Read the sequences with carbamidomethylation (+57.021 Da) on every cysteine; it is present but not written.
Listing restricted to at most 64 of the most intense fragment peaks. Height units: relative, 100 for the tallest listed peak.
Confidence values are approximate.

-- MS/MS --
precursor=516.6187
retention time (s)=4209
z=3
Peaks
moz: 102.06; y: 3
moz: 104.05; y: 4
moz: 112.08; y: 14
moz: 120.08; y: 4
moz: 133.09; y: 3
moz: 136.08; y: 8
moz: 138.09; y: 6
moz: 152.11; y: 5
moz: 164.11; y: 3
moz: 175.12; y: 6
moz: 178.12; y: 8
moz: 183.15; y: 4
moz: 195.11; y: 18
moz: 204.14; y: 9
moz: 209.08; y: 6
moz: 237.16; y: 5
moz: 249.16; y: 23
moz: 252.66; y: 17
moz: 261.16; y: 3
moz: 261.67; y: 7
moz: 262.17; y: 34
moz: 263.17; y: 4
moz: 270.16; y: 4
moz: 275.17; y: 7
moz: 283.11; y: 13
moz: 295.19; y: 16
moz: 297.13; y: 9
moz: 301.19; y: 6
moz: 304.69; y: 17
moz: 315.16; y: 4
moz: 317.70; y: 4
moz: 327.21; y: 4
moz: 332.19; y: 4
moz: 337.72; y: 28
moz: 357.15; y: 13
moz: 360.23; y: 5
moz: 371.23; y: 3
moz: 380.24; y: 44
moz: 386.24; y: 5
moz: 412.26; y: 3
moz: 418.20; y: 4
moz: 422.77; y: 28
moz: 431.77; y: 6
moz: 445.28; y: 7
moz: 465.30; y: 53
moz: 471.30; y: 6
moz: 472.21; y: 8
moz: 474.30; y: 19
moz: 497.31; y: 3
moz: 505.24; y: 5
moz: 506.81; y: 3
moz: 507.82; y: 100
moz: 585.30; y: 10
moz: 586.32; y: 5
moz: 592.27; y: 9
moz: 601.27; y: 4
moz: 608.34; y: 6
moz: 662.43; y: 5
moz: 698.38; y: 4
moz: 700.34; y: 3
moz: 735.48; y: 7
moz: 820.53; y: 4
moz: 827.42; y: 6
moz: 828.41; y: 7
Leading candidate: GREEILELYLQGK (confidence 0.90)
Modified residues: none | Calculated mass: 1546.8355 Da | Error: -0.8 ppm | Intensity explained: 10% | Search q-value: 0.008 | Measured neutral mass: 1546.834 Da
Peak labels: 102.06 (imm. E); 136.08 (imm. Y); 204.14 (y2); 315.16 (y3-NH3); 332.19 (y3); 445.28 (y4); 472.21 (b4); 585.30 (b5); 608.34 (y5); 698.38 (b6); 827.42 (b7)

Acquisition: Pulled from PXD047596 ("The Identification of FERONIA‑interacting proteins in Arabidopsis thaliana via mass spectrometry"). The sample derives from Arabidopsis thaliana. Peptides were produced with trypsin as the protease. Instrument = Q Exactive HF-X; fragmentation = HCD.